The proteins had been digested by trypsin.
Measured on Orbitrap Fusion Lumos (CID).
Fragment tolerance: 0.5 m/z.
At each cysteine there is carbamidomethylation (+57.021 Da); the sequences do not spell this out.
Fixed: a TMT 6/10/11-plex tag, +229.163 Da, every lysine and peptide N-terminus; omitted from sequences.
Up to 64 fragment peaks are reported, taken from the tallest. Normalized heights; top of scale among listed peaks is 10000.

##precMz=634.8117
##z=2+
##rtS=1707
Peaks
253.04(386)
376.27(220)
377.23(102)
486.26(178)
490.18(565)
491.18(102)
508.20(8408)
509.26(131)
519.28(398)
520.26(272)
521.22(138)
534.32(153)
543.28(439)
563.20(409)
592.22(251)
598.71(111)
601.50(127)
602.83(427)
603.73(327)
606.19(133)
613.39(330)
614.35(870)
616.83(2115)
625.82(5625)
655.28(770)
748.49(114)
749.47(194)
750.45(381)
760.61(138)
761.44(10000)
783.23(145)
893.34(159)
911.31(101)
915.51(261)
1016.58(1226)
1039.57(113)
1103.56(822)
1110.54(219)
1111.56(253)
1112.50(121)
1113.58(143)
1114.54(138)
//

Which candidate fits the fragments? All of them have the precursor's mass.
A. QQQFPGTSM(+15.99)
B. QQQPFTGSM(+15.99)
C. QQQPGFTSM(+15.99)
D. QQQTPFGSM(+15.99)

Answer: A, QQQFPGTSM(+15.99). Matching the b and y ions to the spectrum gives 11 for A, 8 for B, 9 for C and 8 for D.

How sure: 99%
Fragment annotation: 253.04: y2, 490.18: y5-H2O, 491.18: y5-H2O iso1, 508.20: y5, 509.26: y5 iso1, 614.35: b3, 625.82: precursor-H2O²⁺, 655.28: y6, 761.44: b4, 915.51: b6, 1016.58: b7, 1103.56: b8